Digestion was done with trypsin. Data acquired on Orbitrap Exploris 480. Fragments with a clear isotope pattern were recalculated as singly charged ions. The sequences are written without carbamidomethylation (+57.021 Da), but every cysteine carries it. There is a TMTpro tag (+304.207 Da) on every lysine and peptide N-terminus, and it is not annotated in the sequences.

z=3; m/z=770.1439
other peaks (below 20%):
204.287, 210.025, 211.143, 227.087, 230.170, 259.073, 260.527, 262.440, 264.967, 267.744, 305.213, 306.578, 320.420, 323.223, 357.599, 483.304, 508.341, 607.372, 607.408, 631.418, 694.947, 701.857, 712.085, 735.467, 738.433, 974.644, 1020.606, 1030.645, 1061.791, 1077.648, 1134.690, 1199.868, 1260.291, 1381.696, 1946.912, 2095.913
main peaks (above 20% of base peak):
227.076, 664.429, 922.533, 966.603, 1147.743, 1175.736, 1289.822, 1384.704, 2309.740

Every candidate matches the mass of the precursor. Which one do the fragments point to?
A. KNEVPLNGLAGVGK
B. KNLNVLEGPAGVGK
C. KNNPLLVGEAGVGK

It's C: KNNPLLVGEAGVGK. Matches (b and y ions) = 5 for A, 4 for B and 7 for C.

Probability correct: 0.99
Fragment matches: b5 at 1175.736; a5 at 1147.743; y4 at 664.429; b3++ at 483.304; y2 at 508.341; y5 at 735.467; cleaved tag at 305.213; y8 at 1020.606; y3 at 607.408